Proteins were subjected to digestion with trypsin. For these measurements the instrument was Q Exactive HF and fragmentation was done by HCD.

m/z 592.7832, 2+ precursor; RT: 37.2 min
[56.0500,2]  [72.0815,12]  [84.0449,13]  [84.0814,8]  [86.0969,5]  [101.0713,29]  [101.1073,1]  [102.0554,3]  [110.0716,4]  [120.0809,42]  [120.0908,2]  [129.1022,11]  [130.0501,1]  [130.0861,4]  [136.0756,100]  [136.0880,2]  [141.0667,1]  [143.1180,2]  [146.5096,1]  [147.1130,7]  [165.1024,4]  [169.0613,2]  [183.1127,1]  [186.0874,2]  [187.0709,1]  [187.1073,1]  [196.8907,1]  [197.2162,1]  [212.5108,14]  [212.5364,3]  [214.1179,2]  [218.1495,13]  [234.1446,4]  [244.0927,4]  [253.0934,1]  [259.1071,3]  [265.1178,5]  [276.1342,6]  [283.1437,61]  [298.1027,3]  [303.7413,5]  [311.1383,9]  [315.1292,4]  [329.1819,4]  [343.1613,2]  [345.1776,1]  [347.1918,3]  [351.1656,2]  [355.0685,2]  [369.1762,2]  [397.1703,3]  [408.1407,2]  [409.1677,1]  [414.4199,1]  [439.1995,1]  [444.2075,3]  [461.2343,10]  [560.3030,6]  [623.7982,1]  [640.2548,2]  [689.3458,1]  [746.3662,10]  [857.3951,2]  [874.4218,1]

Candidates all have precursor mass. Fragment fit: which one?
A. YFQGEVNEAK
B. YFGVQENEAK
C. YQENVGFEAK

A.

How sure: 0.99
Annotated peaks: 72.08 (imm V); 84.04 (imm E-H2O); 84.08 (imm K-NH3); 101.07 (imm Q); 101.11 (imm K); 102.06 (imm E); 120.08 (imm F); 129.10 (y1-H2O); 130.09 (y1-NH3); 136.08 (imm Y); 147.11 (y1); 169.06 (GE-H2O internal); 186.09 (QG internal); 187.07 (GE internal); 214.12 (VN internal); 218.15 (y2); 244.09 (NE internal); 276.13 (FQ internal); 283.14 (a2); 311.14 (b2); 315.13 (QGE internal); 329.18 (y3-H2O); 343.16 (EVN internal); 345.18 (y6^2); 347.19 (y3); 439.20 (b3); 444.21 (y4-NH3); 461.23 (y4); 560.30 (y5); 689.35 (y6); 746.37 (y7); 857.40 (y8-NH3); 874.42 (y8)